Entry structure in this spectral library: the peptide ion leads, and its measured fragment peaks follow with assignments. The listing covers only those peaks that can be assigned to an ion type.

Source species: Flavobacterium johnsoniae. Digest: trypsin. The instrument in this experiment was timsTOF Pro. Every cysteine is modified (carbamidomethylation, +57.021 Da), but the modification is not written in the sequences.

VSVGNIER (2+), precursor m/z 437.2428
358.175=0.03 "internal-SVGN"
417.246=0.07 "y3"
514.268=0.02 "y4-NH3"
531.293=0.03 "y4"
588.311=0.90 "y5"
687.378=0.64 "y6"
774.415=1.00 "y7"
Match probability: 0.99

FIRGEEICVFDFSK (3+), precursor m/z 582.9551
322.161=0.04 "y5++"
381.208=0.12 "y3"
400.229=0.08 "b3-NH3"
414.224=0.06 "b7-H2O++"
423.226=0.10 "b7++"
443.196=0.05 "y7-NH3++"
451.714=0.05 "y7++"
496.244=0.30 "y4"
503.253=0.05 "b8++"
577.287=0.06 "precursor-NH3+++"
603.330=0.13 "b5"
643.311=0.54 "y5"
656.798=0.08 "y11-H2O++"
732.367=0.91 "b6"
742.372=1.00 "y6"
743.839=0.10 "y12++"
817.462=0.09 "a7"
845.452=0.48 "b7"
885.374=0.05 "y7-NH3"
902.414=0.60 "y7"
1005.492=0.07 "b8"
1104.545=0.15 "b9"
Match probability: 0.99

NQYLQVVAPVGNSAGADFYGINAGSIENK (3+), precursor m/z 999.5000
390.199=0.07 "y3"
406.176=0.16 "b3"
519.256=0.18 "b4"
526.266=0.04 "internal-PVGNSA"
590.316=0.11 "y5"
647.326=0.37 "b5"
718.372=0.23 "y7"
729.355=0.08 "b6-NH3"
746.384=0.42 "b6"
778.383=0.04 "y15++"
828.427=0.15 "b7-NH3"
832.416=0.34 "y8"
845.452=0.55 "b7"
899.461=0.21 "b8-NH3"
916.484=0.71 "b8"
945.500=0.10 "y9"
993.817=0.04 "precursor-NH3+++"
1002.524=0.39 "y10"
1112.620=0.06 "b10"
1117.555=0.07 "y23-NH3++"
1165.590=0.26 "y11"
1175.581=0.06 "y24++"
1312.670=0.08 "y12"
1427.677=0.06 "y13"
1441.763=0.05 "b14"
1713.814=0.04 "y17"
1884.867=0.16 "y19"
1994.977=0.06 "b19"
2051.983=0.07 "b20"
2062.989=0.14 "y21-H2O"
2080.997=1.00 "y21"
2134.014=0.04 "y22-H2O"
2152.031=0.91 "y22"
2165.075=0.05 "b21"
2251.093=0.35 "y23"
2350.154=0.44 "b23"
2478.220=0.13 "y25"
Match probability: 0.99

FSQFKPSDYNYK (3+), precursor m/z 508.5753
207.112=0.04 "a2"
276.170=0.06 "internal-FK"
363.167=0.09 "b3"
424.224=0.07 "y3"
636.309=0.05 "y10-H2O++"
636.803=0.21 "y10-NH3++"
740.290=0.05 "internal-PSDYNY"
789.341=0.09 "y6"
886.395=1.00 "y7"
1014.489=0.27 "y8"
1143.557=0.05 "y9-H2O"
1359.638=0.25 "y11-NH3"
1376.660=0.46 "y11"
Match probability: 0.99

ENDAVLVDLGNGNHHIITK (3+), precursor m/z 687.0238
248.162=0.05 "y2"
328.185=0.03 "internal-LVD"
341.107=0.21 "b3-H2O"
359.122=0.10 "b3"
361.244=0.05 "y3"
400.182=0.03 "internal-NDAV"
412.148=0.26 "b4-H2O"
413.130=0.05 "b4-NH3"
430.157=0.09 "b4"
474.326=0.02 "y4"
501.233=0.03 "a5"
508.763=0.03 "y9-NH3++"
511.217=0.16 "b5-H2O"
512.201=0.05 "b5-NH3"
529.230=0.09 "b5"
545.792=0.02 "y10++"
611.397=0.03 "y5"
624.293=0.04 "b6-H2O"
723.370=0.02 "b7-H2O"
748.444=0.06 "y6"
841.958=0.02 "y16-H2O++"
856.410=0.02 "b8"
899.984=0.03 "y17-NH3++"
1090.577=0.06 "y10"
1203.648=0.20 "y11"
1300.674=0.05 "y12-H2O"
1318.685=0.31 "y12"
1399.748=0.03 "y13-H2O"
1417.740=0.45 "y13"
1512.819=0.06 "y14-H2O"
1513.822=0.09 "y14-NH3"
1530.841=1.00 "y14"
1629.910=0.39 "y15"
1683.925=0.02 "y16-NH3"
1700.945=0.22 "y16"
1815.968=0.31 "y17"
Match probability: 0.99